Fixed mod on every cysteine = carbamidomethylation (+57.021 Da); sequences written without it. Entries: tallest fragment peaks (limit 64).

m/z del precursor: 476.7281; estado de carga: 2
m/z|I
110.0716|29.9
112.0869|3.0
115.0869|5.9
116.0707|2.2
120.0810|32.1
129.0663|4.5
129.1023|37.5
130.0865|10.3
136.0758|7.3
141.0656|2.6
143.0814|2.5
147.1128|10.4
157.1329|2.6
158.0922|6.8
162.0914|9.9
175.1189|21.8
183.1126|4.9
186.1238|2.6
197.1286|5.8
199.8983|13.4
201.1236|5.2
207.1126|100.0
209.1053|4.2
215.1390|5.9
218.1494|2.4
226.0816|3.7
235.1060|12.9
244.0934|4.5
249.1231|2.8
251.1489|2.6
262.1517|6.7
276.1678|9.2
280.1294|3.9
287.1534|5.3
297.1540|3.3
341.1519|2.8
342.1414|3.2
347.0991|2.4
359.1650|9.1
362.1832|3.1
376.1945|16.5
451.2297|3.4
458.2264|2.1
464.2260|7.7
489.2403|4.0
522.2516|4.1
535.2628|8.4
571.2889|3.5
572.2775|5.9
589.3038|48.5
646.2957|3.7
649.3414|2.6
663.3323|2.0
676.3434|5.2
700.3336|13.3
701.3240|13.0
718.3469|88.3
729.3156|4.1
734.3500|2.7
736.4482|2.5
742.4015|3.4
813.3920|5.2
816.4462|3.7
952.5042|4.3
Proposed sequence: SFENVNSR
Conf.: 99%
Lower-ranked matches: none
Modifications: none; Chemical formula: C39H61N13O15; Theoretical neutral mass: 951.4410 Da; Mass error: +0.7 ppm; Matched intensity: 58%; Bond coverage: 5 of 7; Source protein: Probable LIM domain-containing serine/threonine-protein kinase DDB_G0286997 isoform X1 (LOC100577562, A0A7M7GQ50); Neutral mass: 951.442 Da; Stretches of unproven order: S1-F2, N4-V5
Matched peaks: immonium R-NH3 112.0869, immonium F 120.0810, y1-NH3 158.0922, y1 175.1189, a2 207.1126, int(EN-H2O) 226.0816, b2 235.1060, int(EN) 244.0934, y2 262.1517, y3-NH3 359.1650, y3 376.1945, y5-H2O 571.2889, y5-NH3 572.2775, y5 589.3038, y6-H2O 700.3336, y6-NH3 701.3240, y6 718.3469

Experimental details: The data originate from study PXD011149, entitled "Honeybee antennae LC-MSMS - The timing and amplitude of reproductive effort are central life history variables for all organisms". The sample was sourced from Apis mellifera. Proteolysis: trypsin. For these measurements the instrument was Q Exactive.